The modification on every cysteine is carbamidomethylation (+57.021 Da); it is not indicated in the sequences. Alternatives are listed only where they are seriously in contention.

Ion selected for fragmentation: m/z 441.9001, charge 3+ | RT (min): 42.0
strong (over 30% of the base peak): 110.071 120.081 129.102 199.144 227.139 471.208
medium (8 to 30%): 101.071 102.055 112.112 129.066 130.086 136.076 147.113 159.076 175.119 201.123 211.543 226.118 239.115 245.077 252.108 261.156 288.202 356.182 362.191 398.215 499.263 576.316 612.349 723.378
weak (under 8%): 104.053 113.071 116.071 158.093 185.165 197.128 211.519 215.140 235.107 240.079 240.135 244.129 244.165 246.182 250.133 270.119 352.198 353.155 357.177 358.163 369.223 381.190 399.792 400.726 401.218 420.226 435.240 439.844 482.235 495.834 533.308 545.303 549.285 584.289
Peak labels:
ion	m/z
Q immonium	101.071
E immonium	102.055
H immonium	110.071
y1-H2O	129.102
y1-NH3	130.086
y1	147.113
internal LT-H2O	197.128
a2	199.144
internal LT	215.140
b2	227.139
internal TH	239.115
y2-NH3	244.129
internal ED	245.077
y4^2	250.133
internal HN	252.108
y2	261.156
internal LTH	352.198
internal THN	353.155
b3	356.182
internal DLQ	357.177
internal LED	358.163
y6-NH3^2	362.191
y3-NH3	381.190
y3	398.215
b4	471.208
y4-NH3	482.235
y4	499.263
y9^2	549.285
b5	584.289
y5	612.349
y6-NH3	723.378
Assignment: (+26.02)-SLEDLQLTHNK (fairly high, 90%)
Monoisotopic mass: 1322.6830 Da
Precursor error: -3.4 ppm
Intensity explained: 68%
Cleavages seen: 9 of 10
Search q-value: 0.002
From protein: Lumican (LUM, P51884)
Residues: 138-148
Stretches of unproven order: S1-L2

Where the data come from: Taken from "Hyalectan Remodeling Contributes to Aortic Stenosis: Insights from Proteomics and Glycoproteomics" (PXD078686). Species sampled: Homo sapiens. Sample conditions: material: aortic valve leaflet; extract: 4 M guanidine hydrochloride extract (core matrisome), deglycosylated. Digestion enzyme: trypsin. Instrument used: Q Exactive HF. Fragmentation used: HCD.